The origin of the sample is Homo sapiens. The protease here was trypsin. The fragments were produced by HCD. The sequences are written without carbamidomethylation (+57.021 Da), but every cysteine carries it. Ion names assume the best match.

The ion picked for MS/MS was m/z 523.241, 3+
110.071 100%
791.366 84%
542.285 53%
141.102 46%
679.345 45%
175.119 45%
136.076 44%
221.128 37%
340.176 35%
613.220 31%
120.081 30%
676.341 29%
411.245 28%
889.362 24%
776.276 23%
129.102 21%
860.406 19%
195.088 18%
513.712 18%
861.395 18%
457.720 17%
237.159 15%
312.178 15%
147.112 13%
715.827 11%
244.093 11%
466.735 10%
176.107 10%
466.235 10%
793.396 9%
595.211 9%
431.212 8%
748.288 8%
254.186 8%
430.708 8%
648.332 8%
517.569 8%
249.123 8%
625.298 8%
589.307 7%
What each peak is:
175.12  y1
312.18  y2
411.25  y3
542.29  y4
679.35  y5
340.18  y5^2+
715.83  y12^2+
195.09  b2
613.22  b6
776.28  b7
889.36  b8
513.71  b9^2+
595.21  b6-H2O
748.29  a7
517.57  p-NH3^3+
110.07  Imm-H
136.08  Imm-Y
Candidates, best first:
* HGSSEDYLHMVHR: 99%
Chemical formula: C66H98N22O21S | Monoisotopic mass: 1566.6998 Da | Backbone bonds with an ion: 9 of 12 | Organism: Homo sapiens | Order not fixed by the main ion series: S3-D6